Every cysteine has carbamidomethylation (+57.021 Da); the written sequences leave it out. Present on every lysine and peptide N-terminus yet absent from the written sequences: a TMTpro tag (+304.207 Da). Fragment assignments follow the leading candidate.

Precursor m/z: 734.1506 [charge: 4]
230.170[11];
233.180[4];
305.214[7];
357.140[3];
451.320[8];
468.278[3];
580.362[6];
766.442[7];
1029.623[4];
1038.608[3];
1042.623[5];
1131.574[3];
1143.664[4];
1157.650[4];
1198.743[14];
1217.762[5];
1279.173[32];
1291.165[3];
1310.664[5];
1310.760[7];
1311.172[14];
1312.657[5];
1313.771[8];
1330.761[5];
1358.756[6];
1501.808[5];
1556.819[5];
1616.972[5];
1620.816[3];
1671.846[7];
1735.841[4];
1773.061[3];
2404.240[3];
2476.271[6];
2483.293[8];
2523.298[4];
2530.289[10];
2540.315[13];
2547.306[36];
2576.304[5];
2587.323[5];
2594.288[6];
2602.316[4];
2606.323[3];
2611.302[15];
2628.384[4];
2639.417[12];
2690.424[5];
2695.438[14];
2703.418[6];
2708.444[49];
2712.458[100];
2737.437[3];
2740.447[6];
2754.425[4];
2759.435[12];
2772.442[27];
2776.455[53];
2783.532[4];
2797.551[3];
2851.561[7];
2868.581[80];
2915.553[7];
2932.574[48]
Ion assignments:
451.32,y1 +K
580.36,y2 +E
766.44,y3 +W
1198.74,y4 +K
1313.77,y5 +D
468.28,b1 +Y
1029.62,b3 +KE
1143.66,b4 +N
1358.76,b6 +SQ
1620.82,b8 +M[Oxidation]D
1735.84,b9 +D
1556.82,b8-CH4SO
1671.85,b9-CH4SO
1330.76,a6
305.21,cleaved tag
First choice: YKENSQM[Oxidation]DDKWEK
Probability correct: 90%
Modified residues: oxidation on M7; Molecular formula: C105[13C]28H209N23[15N]8O39S; Theoretical neutral mass: 2932.5747 Da; Intensity explained: 12%; Bonds covered: 9 of 12; Protein match: Vacuolar protein sorting-associated protein 35 (Vps35, A0A8I6AI89); Position in protein: 543-555; Taxon: Rattus norvegicus; Observed mass: 2932.573 Da; Order not shown by the fragments: K2-E3, S5-Q6, M7-D8

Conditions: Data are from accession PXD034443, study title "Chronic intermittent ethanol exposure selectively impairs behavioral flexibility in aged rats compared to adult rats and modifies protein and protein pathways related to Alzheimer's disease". The analysed material came from Rattus norvegicus. Conditions of this sample: material: hippocampus; time: young adult (8 weeks old at start); tmt mix: ethanol gavage and water gavage rats; fraction: 6. Digestion: trypsin. Instrument = Q Exactive HF.